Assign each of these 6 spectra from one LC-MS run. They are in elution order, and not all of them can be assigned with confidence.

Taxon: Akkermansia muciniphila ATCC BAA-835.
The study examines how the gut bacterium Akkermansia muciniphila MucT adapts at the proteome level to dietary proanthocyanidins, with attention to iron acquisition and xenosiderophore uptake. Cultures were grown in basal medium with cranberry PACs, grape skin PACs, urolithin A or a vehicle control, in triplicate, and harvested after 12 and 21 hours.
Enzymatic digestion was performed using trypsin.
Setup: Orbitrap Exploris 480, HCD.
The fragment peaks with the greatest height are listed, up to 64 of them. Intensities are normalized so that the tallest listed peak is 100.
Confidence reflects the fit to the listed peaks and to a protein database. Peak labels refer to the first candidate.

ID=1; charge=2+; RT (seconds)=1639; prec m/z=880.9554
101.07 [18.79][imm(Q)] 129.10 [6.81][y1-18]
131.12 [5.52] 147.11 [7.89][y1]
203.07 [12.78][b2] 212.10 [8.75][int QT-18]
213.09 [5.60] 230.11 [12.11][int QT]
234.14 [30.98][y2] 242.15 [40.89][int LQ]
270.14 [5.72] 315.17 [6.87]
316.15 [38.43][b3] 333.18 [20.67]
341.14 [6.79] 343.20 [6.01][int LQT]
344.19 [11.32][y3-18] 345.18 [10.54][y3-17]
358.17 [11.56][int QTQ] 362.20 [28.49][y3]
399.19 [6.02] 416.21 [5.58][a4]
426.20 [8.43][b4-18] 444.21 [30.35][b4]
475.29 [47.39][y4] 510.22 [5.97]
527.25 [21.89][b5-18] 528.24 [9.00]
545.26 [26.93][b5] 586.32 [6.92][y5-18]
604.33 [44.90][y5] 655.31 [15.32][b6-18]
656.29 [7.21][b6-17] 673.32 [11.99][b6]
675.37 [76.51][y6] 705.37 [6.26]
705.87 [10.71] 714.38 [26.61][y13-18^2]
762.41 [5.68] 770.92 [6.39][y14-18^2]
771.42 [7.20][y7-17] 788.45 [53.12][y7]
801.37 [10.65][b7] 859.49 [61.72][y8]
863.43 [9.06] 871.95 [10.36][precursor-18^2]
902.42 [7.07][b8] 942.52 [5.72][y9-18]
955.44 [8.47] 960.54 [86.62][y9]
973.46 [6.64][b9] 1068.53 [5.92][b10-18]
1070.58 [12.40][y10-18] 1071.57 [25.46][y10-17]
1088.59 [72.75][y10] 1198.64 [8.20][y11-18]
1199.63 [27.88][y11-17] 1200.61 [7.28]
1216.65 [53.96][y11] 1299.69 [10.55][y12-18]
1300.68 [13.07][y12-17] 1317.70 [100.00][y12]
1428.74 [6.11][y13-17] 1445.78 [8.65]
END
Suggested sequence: SDLQTQQTALAELQSK
Match probability: 99%
Calculated monoisotopic mass: 1759.8952 Da
Precursor error: +0.6 ppm
Share of listed intensity explained: 90%
Residues the ladder does not order: S1-D2

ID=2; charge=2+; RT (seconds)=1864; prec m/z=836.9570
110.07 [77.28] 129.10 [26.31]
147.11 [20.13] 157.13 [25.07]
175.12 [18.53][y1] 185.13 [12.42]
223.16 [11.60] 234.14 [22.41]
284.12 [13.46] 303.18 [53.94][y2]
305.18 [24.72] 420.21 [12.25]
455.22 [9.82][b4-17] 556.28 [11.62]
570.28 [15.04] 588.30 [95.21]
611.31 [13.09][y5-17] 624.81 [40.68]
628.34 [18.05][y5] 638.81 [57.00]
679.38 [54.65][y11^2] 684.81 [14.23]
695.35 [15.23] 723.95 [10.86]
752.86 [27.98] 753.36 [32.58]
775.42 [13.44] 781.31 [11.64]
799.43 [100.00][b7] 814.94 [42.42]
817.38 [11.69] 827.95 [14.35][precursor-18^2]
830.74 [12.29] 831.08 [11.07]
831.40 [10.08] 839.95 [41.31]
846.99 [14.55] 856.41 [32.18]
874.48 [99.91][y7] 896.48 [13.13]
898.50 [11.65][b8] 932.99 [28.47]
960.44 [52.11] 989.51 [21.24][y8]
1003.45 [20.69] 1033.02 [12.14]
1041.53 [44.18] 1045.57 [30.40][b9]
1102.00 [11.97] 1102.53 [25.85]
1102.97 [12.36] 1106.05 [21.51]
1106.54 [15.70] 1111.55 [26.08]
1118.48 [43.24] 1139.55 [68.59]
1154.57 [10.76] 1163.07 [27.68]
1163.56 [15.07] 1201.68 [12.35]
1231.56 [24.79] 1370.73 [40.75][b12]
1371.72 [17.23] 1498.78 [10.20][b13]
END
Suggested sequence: TVDRVLDVFPVEQR
Match probability: 99%
Calculated monoisotopic mass: 1671.8944 Da
Precursor error: +3.0 ppm
Share of listed intensity explained: 28%
Residues the ladder does not order: T1-D3, R4-L6, P10-E12
Probably co-isolated: LDESRAPSPWHIDWNDPADASK, 3+, precursor 836.39. Ions: 147.11 -> y1, 234.14 -> y2, 305.18 -> y3, 420.21 -> y4, 588.30 -> y6, 856.41 -> b8, 1003.45 -> y9, 1118.48 -> y10, 1139.55 -> b10, 1231.56 -> y11

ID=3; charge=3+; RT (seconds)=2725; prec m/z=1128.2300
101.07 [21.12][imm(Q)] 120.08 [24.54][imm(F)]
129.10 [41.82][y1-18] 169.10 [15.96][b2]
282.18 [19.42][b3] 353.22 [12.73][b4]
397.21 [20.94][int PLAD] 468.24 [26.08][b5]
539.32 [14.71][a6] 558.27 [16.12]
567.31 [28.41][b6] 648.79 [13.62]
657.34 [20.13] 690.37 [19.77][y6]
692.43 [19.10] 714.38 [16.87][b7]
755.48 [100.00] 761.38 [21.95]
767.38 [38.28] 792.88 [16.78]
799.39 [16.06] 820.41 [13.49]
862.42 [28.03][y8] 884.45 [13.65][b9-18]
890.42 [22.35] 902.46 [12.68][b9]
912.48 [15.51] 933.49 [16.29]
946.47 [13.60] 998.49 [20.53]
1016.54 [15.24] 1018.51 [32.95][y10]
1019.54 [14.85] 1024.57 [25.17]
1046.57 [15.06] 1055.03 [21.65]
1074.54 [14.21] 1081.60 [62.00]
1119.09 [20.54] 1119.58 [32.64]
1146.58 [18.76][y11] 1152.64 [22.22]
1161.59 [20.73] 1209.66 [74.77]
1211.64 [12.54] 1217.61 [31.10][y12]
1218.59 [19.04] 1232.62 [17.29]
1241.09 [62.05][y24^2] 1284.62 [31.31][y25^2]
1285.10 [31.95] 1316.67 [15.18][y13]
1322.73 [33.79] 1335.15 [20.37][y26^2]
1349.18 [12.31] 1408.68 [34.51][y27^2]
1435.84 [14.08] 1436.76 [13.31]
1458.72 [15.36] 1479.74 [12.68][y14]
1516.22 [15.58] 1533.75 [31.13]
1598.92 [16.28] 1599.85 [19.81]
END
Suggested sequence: APLADVFTSPLGDENGAFTYVAQGVGDMNAARK
Match probability: 90%
Calculated monoisotopic mass: 3381.6300 Da
Precursor error: +11.3 ppm
Share of listed intensity explained: 38%
Residues the ladder does not order: A1-P2, P10-T19, G24-V25, G26-D27, M28-K33
Probably co-isolated: MQQGIVYLLGAGPGDPGLITVR, 2+, precursor 1128.12. Ions: 558.27 -> b5, 657.34 -> b6, 755.48 -> y7, 820.41 -> b7, 933.49 -> b8, 1046.57 -> b9, 1081.60 -> y11, 1152.64 -> y12, 1209.66 -> y13

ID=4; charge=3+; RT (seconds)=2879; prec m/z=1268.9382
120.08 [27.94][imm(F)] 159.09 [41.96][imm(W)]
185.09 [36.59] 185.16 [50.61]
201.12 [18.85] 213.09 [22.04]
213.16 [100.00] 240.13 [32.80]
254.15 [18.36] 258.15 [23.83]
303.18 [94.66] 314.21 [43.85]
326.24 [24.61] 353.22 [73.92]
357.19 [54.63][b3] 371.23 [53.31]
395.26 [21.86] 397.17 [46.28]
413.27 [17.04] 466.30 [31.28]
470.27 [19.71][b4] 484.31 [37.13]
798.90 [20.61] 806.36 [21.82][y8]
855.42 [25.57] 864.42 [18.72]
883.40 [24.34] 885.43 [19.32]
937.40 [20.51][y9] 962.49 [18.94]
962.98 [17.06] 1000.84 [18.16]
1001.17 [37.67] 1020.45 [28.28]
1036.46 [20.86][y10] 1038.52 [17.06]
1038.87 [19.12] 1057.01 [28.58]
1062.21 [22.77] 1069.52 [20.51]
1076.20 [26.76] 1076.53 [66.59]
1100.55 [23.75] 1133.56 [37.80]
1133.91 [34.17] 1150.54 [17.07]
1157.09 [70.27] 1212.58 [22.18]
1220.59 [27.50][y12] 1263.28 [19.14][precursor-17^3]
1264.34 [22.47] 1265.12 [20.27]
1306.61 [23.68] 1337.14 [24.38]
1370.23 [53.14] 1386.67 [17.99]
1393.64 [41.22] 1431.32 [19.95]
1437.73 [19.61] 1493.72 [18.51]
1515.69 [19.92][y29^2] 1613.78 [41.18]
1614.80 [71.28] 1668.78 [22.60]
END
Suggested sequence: GIWIFGTSDKGDRGLYETDFTGPAALVMGAEGEGMR
Match probability: 60%

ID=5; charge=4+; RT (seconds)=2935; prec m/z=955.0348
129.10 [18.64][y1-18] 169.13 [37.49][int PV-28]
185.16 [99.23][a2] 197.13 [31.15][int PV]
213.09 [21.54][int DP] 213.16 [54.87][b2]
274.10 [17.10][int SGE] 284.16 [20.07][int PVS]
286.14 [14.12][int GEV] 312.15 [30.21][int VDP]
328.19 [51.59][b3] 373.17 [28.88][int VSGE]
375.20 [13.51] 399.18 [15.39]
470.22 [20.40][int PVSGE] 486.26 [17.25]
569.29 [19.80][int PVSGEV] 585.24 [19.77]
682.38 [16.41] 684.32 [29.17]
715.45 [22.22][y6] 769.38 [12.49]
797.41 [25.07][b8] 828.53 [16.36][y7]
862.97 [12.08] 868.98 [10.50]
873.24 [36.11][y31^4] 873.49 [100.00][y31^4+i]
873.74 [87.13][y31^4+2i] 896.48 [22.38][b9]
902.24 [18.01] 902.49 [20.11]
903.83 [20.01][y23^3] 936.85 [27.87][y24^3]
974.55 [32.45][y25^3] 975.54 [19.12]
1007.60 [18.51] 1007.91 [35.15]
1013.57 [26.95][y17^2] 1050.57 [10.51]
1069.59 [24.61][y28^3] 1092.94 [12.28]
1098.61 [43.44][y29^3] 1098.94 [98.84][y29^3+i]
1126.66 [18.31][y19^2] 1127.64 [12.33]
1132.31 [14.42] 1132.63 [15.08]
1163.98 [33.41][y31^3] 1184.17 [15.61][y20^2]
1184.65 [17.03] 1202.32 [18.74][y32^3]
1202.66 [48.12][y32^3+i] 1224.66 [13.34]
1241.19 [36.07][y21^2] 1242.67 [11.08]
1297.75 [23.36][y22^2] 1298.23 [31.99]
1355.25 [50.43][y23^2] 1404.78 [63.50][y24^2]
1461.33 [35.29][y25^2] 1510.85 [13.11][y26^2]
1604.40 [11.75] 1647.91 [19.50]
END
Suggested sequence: IVDPVSGEVIVDINDLINEKQAEQLEKIGIERLK
Match probability: 90%
Calculated monoisotopic mass: 3816.0884 Da
Precursor error: +5.7 ppm
Share of listed intensity explained: 77%
Residues the ladder does not order: I1-V2, P4-V5, G7-E8, N18-K27, G29-K34

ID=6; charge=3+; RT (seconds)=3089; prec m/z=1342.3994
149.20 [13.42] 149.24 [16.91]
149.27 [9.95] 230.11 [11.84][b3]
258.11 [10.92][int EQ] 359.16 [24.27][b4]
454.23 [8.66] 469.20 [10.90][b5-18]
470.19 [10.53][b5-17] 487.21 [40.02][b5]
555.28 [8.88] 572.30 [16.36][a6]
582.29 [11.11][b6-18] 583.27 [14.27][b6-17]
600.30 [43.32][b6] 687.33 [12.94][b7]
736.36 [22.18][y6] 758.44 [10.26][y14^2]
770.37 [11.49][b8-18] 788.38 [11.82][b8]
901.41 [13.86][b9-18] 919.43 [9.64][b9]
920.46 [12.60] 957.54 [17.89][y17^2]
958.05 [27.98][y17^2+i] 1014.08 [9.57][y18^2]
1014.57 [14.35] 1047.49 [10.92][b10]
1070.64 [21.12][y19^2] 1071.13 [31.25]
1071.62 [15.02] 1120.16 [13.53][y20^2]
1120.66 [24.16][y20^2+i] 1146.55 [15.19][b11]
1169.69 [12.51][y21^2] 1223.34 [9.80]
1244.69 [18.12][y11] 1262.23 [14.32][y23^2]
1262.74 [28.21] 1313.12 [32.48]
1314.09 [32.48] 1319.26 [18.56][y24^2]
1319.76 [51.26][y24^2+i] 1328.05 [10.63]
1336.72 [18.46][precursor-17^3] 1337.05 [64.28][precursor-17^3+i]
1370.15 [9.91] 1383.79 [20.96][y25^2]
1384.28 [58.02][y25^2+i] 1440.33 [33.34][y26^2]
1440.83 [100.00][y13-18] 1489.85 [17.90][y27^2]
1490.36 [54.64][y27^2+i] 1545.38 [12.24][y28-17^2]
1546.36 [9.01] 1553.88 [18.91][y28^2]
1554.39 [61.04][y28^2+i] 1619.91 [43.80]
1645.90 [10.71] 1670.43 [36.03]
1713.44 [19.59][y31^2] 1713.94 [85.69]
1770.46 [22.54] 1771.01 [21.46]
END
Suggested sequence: TGAEQISTMQVLENGQVVLIRLEGITPVKALPYETAR
Match probability: 99%
Calculated monoisotopic mass: 4024.1667 Da
Precursor error: +2.4 ppm
Share of listed intensity explained: 68%
Residues the ladder does not order: T1-A3, G15-Q16, R21-E23, G24-T26, P27-L31, P32-R37